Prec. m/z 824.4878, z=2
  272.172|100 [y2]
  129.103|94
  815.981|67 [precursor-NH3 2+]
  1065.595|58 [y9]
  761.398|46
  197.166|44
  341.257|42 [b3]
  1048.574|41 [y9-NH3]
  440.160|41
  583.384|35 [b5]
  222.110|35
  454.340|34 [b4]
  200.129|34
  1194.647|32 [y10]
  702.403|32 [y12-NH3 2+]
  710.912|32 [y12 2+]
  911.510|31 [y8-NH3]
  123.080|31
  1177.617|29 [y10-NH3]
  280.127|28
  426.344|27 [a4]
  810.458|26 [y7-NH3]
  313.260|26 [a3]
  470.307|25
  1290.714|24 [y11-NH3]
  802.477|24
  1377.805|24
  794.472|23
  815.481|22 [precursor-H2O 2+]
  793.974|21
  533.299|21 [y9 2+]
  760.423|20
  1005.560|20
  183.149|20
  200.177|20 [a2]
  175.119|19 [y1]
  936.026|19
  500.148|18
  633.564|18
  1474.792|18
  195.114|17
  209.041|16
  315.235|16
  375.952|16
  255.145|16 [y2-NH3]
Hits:
#1 KVIIEHTGQTLRPR (0.90)
Mods: none
Molecular formula: C72H126N24O20
Theoretical neutral mass: 1646.9580 Da
Precursor mass error: +1.8 ppm
Matched intensity: 52%
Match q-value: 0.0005
Protein: DNA-directed RNA polymerase subunit beta' (rpoC, A0A0K2G9J9)
Protein positions: 1053-1066
Protein's organism: Nitrospira moscoviensis

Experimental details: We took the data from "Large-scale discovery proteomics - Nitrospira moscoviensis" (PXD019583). Source organism: Nitrospira moscoviensis. Recorded for this sample: strain: M-1; genome: NZ_CP011801.1; material: cells; medium: NOB mineral salts medium with nitrite; setting: membrane bioreactor, steady state; extract: membrane protein fraction (DDM solubilised). Proteins were cut into peptides with trypsin. The data come from Q Exactive.